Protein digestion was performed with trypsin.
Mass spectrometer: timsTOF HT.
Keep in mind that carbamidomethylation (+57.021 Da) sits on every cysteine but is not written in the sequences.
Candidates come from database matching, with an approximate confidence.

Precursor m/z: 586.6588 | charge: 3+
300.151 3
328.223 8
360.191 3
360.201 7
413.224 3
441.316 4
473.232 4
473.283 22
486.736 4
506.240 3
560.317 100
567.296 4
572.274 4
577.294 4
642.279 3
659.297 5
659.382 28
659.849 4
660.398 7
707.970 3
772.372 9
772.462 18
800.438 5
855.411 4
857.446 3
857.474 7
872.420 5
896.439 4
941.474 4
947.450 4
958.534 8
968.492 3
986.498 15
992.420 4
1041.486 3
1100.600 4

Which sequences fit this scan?
#1 TILLTEEGELVSLANR	firm, 99%

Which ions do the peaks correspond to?
- 360.201: y3
- 473.283: y4
- 560.317: y5
- 659.382: y6
- 772.462: y7
- 958.534: y9
- 328.223: b3
- 800.438: b7
- 857.474: b8
- 986.498: b9
- 968.492: b9-H2O

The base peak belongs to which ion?
You are looking at y5 at m/z 560.317, which corresponds to the last 5 residues (SLANR), charge 1+.

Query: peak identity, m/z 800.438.
That peak, m/z 800.438, is b7: the first 7 residues (TILLTEE), charge 1+.

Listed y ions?
y3, y4, y5, y6, y7 and y9.

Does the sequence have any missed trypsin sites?
None were missed.